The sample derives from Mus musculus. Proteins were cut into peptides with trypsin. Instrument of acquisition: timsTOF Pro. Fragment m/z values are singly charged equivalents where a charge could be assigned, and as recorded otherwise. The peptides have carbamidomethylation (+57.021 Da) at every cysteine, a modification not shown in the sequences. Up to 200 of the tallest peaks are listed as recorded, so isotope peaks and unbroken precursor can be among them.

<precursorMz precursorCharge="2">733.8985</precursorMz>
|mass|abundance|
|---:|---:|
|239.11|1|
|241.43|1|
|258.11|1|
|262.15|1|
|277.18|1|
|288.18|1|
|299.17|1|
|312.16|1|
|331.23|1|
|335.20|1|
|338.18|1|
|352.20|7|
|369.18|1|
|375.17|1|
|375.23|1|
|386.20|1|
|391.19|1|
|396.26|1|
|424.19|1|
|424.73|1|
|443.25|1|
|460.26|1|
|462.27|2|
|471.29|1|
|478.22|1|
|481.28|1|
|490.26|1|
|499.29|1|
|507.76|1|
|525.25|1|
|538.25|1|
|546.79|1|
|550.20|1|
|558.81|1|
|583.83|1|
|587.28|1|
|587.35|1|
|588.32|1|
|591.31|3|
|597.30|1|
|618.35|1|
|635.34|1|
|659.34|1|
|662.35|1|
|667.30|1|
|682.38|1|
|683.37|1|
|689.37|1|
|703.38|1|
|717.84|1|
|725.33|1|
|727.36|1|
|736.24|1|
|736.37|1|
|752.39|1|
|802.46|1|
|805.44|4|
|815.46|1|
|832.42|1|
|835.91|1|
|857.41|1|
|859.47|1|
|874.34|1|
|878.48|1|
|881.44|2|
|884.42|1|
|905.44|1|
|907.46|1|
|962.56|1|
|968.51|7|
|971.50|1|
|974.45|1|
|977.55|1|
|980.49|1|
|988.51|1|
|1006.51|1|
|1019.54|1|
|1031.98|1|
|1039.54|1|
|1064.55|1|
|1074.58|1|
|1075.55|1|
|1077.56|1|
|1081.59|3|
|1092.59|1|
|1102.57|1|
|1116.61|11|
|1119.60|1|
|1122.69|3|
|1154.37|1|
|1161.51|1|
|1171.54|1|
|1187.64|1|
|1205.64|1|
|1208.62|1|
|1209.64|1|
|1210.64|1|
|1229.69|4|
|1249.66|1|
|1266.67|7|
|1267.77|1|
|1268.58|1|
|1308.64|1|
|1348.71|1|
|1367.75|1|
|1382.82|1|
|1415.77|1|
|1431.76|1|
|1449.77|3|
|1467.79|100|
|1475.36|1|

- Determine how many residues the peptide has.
  12 amino acid residues.

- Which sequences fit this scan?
  TVGQLYK[hydroxyisobutyryl]ESLSR (90%)

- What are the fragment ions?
  * 968.51 = y7
* 1266.67 = y10
* 805.44 = y6
* 1081.59 = y8
* 591.31 = y5
* 462.27 = y4
* 499.29 = b5
* 1209.64 = y9
* 481.28 = b5-H2O
* 262.15 = y2
* 662.35 = b6
* 375.23 = y3
* 1348.71 = y11-NH3
* 471.29 = a5
* 1210.64 = y9 M+1
* 1187.64 = b10-H2O
* 369.18 = b4-NH3
* 683.37 = y11^2
* 546.79 = b9^2
* 386.20 = b4
* 1064.55 = y8-NH3
* 1205.64 = b10

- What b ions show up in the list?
  b4, b5, b6, b9 and b10.